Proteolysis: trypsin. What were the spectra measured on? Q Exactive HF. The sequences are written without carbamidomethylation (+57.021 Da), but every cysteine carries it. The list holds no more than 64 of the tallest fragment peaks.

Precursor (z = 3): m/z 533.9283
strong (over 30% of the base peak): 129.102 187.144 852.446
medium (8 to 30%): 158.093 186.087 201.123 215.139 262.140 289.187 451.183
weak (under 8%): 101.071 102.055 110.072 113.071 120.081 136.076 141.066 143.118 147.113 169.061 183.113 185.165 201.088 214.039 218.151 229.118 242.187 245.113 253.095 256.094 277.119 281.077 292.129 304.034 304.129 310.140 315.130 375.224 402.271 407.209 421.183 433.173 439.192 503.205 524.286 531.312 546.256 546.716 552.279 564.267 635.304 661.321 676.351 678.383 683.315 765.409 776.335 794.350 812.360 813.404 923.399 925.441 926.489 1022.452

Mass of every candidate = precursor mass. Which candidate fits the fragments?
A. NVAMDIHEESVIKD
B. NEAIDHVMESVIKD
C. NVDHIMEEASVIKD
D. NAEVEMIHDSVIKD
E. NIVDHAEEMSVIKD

D fits best. The counts of b and y ions that match are 2 for A, 3 for B, 2 for C, 8 for D and 2 for E.

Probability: 0.99
Explained peaks:
| m/z | ion |
|---|---|
| 102.055 | Imm-E |
| 110.072 | Imm-H |
| 158.093 | a(2) |
| 169.061 | b(2)-NH3 |
| 186.087 | b(2) |
| 245.113 | y(2)-NH3 |
| 262.140 | y(2) |
| 315.130 | b(3) |
| 375.224 | y(3) |
| 407.209 | y(7)++ |
| 676.351 | y(6) |
| 813.404 | y(7) |
| 926.489 | y(8) |